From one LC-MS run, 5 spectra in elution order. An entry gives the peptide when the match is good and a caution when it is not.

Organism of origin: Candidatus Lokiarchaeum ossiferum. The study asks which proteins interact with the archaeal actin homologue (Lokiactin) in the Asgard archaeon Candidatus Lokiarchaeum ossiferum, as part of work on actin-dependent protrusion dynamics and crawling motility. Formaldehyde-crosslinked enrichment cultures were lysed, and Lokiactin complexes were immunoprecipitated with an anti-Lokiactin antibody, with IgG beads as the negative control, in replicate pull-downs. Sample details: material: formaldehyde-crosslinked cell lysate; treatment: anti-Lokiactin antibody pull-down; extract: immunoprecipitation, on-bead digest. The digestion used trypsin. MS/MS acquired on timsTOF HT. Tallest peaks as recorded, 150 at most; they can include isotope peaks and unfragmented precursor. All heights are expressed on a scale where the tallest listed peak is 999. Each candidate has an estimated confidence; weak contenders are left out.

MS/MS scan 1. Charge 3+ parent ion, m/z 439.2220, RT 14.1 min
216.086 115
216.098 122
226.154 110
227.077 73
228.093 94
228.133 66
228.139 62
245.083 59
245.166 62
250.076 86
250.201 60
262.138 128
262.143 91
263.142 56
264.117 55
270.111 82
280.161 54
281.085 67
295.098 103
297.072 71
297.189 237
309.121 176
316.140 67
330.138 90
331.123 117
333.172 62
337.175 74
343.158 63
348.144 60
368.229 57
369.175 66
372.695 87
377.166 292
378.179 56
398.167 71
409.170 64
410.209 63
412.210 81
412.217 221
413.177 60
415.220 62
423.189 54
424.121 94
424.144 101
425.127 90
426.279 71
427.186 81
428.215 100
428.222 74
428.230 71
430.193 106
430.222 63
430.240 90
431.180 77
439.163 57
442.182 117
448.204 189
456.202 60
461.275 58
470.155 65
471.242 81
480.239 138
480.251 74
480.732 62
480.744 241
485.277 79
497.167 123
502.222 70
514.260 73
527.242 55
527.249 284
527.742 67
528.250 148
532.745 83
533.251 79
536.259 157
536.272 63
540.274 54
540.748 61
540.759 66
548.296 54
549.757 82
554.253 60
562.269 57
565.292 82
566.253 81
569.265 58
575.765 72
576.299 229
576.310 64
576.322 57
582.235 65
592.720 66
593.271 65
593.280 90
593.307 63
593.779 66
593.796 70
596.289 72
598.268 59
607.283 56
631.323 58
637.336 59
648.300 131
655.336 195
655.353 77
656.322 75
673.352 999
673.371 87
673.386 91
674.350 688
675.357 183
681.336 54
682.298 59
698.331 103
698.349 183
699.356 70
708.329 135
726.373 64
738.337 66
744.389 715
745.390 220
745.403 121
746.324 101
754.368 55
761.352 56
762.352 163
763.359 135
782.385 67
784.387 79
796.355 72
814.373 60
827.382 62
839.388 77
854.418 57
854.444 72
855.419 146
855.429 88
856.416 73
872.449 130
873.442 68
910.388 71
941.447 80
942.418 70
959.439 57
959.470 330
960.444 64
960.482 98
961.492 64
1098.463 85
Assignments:
mz,ion
228.133,b2
262.138,y2
263.142,y2 iso1
297.189,APK internal
331.123,NES internal
337.175,y6²⁺
368.229,APKA internal
372.695,y7²⁺
377.166,y3
412.217,PKAD internal
427.186,b4-NH3
428.215,y8-NH3²⁺
430.193,y4-H2O
431.180,y4-NH3
448.204,y4
471.242,y9-H2O²⁺
480.239,y9²⁺
527.242,PKADN[+0.9840] internal
536.259,y10-NH3²⁺
554.253,b5-H2O
576.299,y5
593.271,y11-NH3²⁺
655.336,y6-H2O
656.322,y6-NH3
673.352,y6
674.350,y6 iso1
675.357,y6 iso2
726.373,y7-H2O
744.389,y7
745.390,y7 iso1
854.444,y8-H2O
855.419,y8-NH3
856.416,y8-NH3 iso1
872.449,y8
941.447,y9-H2O
959.470,y9
960.482,y9 iso1
961.492,y9 iso2
Hits: {"LNESQAPKADN[+0.9840]K": 0.99}
Molecular formula: C54H90N16O22 | Matched intensity: 43% | Protein: Immunoglobulin G-binding protein A (spa, P38507) | Measured neutral mass: 1314.644 Da

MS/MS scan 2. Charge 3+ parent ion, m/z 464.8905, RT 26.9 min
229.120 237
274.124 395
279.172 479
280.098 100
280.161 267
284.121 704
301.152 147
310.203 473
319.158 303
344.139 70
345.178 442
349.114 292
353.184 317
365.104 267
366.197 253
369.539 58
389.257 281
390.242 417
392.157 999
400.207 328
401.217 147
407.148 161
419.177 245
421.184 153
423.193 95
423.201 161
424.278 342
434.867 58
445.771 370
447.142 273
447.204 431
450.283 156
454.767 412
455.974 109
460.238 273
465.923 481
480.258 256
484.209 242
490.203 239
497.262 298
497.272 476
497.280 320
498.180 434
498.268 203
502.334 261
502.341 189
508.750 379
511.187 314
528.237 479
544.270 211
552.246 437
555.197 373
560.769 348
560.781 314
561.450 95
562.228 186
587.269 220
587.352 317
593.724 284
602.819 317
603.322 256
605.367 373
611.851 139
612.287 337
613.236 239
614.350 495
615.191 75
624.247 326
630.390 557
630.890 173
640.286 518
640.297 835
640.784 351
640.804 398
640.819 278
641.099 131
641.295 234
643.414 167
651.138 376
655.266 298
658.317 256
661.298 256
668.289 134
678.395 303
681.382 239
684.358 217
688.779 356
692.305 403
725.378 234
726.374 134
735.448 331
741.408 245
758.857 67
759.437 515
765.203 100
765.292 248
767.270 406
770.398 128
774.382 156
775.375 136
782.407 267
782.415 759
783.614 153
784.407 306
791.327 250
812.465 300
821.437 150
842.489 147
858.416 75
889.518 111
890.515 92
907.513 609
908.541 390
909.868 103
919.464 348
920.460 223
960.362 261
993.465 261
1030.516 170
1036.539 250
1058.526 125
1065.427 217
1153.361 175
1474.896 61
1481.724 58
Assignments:
mz,ion
274.124,b2
284.121,y3-NH3
301.152,y3
460.238,y9²⁺
497.272,y5
612.287,y6
640.286,y12²⁺
640.784,y12²⁺ iso1
668.289,b6
725.378,y7
782.407,y8
919.464,y9
920.460,y9 iso1
993.465,b9
1030.516,y10-H2O
Hits: {"IC[+57.0215]AEHGIDPVN[-17.0265]GK": 0.40, "other": 0.60}
Measured neutral mass: 1391.650 Da

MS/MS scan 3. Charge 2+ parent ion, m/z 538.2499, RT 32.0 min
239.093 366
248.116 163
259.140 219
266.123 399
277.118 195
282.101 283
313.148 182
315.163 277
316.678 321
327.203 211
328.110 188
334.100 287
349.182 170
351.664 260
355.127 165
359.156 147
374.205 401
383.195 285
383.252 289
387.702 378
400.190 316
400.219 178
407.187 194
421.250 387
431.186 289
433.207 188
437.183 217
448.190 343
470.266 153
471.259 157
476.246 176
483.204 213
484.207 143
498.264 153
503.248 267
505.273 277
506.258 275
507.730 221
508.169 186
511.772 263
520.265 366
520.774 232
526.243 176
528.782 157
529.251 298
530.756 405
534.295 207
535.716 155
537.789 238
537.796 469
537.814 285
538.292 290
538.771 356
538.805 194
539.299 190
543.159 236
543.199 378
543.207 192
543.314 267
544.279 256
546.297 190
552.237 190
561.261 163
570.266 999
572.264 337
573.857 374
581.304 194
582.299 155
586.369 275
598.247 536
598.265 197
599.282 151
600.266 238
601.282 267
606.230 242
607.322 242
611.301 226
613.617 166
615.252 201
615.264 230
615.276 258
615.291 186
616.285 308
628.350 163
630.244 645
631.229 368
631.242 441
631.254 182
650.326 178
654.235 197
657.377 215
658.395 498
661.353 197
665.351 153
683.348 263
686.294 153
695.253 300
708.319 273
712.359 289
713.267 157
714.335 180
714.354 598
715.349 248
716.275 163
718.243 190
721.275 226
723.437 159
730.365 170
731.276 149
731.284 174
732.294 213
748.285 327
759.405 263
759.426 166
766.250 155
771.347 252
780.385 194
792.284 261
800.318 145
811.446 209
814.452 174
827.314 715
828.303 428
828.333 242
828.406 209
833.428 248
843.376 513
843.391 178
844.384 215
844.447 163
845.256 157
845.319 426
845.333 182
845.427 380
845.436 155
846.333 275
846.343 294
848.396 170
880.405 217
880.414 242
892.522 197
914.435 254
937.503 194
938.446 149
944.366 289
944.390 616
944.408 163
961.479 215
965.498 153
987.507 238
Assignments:
mz,ion
327.203,y3-H2O
328.110,b3
529.251,precursor-H2O²⁺
543.207,b5
630.244,b6
631.242,b6 iso1
661.353,y6
713.267,b7-H2O
730.365,y7-H2O
731.284,b7
827.314,b8-H2O
828.303,b8-NH3
828.406,y8-NH3
845.333,b8
845.427,y8
944.390,b9
Hits: {"DDPSQSTNVL": 0.80, "other": 0.20}
Measured neutral mass: 1074.485 Da

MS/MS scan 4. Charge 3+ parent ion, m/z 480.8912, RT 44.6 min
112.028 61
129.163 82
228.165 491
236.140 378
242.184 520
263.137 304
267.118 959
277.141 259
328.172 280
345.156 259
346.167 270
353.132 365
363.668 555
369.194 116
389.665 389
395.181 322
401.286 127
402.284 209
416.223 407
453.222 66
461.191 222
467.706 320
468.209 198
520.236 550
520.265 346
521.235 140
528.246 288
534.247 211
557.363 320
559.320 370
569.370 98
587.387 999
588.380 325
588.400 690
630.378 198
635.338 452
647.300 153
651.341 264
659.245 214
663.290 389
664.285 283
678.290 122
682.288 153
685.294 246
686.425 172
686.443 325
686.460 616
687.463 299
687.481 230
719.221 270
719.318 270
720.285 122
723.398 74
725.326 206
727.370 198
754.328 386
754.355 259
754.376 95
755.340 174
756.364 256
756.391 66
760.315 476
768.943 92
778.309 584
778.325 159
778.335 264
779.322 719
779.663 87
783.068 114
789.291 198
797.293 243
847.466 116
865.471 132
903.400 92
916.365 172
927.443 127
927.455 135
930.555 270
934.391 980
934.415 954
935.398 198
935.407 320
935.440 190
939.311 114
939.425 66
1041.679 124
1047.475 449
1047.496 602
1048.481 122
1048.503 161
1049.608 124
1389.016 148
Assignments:
mz,ion
267.118,a2
389.665,y6²⁺
467.706,y8²⁺
468.209,y8²⁺ iso1
534.247,y4
663.290,y5
760.315,y6-H2O
778.325,y6
934.415,y8
1047.496,y9
1048.503,y9 iso1
Hits: {"MYVIGVDEFHCK": 0.55, "other": 0.45}
Measured neutral mass: 1439.652 Da

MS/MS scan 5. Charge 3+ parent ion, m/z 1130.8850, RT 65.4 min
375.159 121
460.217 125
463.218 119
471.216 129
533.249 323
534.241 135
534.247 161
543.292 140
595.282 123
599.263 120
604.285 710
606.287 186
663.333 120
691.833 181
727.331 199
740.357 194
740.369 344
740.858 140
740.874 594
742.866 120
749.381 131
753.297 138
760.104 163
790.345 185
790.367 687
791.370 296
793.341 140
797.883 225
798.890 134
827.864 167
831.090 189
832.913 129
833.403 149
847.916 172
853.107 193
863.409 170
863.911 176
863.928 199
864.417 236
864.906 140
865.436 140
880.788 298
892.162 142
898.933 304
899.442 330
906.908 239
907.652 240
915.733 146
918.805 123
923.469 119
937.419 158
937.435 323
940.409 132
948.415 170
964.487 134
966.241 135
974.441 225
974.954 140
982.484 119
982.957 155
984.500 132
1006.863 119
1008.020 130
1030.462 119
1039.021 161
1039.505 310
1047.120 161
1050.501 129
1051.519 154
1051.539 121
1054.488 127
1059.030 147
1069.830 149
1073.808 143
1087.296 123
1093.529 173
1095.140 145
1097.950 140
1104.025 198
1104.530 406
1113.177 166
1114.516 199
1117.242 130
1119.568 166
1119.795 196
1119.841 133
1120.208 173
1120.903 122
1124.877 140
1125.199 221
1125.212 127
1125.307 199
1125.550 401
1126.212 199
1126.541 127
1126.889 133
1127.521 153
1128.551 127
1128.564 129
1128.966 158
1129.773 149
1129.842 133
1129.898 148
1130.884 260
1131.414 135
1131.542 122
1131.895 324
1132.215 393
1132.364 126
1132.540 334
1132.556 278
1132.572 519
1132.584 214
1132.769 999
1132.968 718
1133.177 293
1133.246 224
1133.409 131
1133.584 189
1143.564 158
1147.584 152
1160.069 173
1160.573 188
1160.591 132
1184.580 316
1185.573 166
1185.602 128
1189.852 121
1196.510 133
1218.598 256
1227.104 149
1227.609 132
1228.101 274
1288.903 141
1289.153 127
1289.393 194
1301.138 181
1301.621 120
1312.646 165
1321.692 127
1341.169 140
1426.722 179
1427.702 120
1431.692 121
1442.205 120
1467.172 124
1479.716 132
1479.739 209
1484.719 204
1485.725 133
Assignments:
mz,ion
460.217,y7-H2O²⁺
533.249,y4
534.247,y4 iso1
595.282,b6
604.285,y5
691.833,y11²⁺
740.357,y12²⁺
740.858,y12²⁺ iso1
790.367,y6
791.370,y6 iso1
832.913,y14²⁺
937.435,y7
940.409,b9-H2O
982.484,y17²⁺
1039.021,y18²⁺
1050.501,y8
1124.877,precursor-NH3³⁺
1125.212,precursor-NH3³⁺ iso1
1125.550,precursor-NH3³⁺ iso2
1160.069,y20²⁺
1160.573,y20²⁺ iso1
1184.580,b11
1426.722,b13
1479.716,y12
Hits: {"ATYATSDFTLLELNNAANPAFNLFWAGWDR isolated at M+1": 0.45, "ATYATSDFTLLELNNAAN[+0.9840]PAFNLFWAGWDR": 0.30, "ATYATSDFTLLELNN[+0.9840]AANPAFNLFWAGWDR": 0.10, "ATYATSDFTLLELN[+0.9840]NAANPAFNLFWAGWDR": 0.05}
Protein: Protease 1 (P15636) | Measured neutral mass: 3389.633 Da (M+1 peak)